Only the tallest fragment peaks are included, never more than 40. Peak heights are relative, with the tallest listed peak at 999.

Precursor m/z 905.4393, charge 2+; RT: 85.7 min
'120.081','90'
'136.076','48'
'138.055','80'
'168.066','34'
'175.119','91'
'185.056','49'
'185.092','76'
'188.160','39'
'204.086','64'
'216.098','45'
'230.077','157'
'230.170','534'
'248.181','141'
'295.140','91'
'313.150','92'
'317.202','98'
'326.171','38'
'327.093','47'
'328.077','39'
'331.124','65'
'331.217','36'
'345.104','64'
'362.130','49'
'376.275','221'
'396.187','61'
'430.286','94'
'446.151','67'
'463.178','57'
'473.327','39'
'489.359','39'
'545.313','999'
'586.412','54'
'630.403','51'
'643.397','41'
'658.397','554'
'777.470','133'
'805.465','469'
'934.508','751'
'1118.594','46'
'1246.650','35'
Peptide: (tmt)-SLDIFEPSQTTDNN (prob. 99%)
PTMs: a TMT 6/10/11-plex tag on the N-terminus; Monoisotopic mass: 1808.8631 Da; Precursor mass error: +0.5 ppm; Explained intensity: 80%; Backbone bonds with an ion: 10 of 13; Species: Drosophila melanogaster
Fragment annotation:
mz,ion
120.081,imm. F
185.092,int(PS)
216.098,int(SQ)
230.077,y2-NH3+
230.170,tag ion
295.140,int(PSQ-H2O)
313.150,int(PSQ)
317.202,b1+
331.124,int(TDN)
345.104,y3-NH3+
362.130,y3+
430.286,b2+
446.151,y4-NH3+
463.178,y4+
545.313,b3+
630.403,a4+
658.397,b4+
777.470,a5+
805.465,b5+
934.508,b6+
1118.594,b8+
1246.650,b9+

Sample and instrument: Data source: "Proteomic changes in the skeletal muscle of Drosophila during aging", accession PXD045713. The sample was sourced from Drosophila melanogaster. Conditions of this sample: run type: fraction series; strain: w1118; material: thorax (skeletal muscle), male; mixed conditions: age 1 week and 8 weeks; fraction: 14. Digestion: trypsin. The fragmentation method was HCD, and the measurements were made on Orbitrap Fusion.